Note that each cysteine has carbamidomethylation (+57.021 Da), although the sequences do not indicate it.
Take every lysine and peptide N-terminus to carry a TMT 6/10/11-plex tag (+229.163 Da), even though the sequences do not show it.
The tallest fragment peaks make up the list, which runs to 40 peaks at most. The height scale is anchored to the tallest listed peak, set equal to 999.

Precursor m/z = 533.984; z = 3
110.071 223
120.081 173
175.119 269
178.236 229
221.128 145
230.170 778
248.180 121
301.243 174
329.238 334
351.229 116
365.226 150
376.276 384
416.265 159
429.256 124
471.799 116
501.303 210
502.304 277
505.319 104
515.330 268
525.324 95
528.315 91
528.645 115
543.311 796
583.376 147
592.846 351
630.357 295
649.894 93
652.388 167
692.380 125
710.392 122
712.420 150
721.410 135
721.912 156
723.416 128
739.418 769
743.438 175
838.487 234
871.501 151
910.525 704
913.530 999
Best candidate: RTLEQIDVIQR
Match probability: 99%
PTMs: only the fixed ones
Theoretical neutral mass: 1598.9307 Da
Explained intensity: 37%
Cleavages seen: 6 of 10
Observed mass: 1598.930 Da
Order taken from the database: R1-E4, I9-Q10
Peak annotations: 543.31 b7++ | 230.17 cleaved tag | 592.85 b8++ | 630.36 y5 | 175.12 y1 | 515.33 y4 | 743.44 y6 | 416.27 y3 | 871.50 y7 | 365.23 b4++ | 712.42 b4-NH3 | 583.38 b3-NH3 | 429.26 b5++

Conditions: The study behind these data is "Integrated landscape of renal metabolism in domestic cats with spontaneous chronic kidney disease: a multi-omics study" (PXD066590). Sample organism: Felis catus. The sample: material: kidney medulla. Proteins were cut into peptides with trypsin. The instrument in this experiment was Orbitrap Fusion Lumos.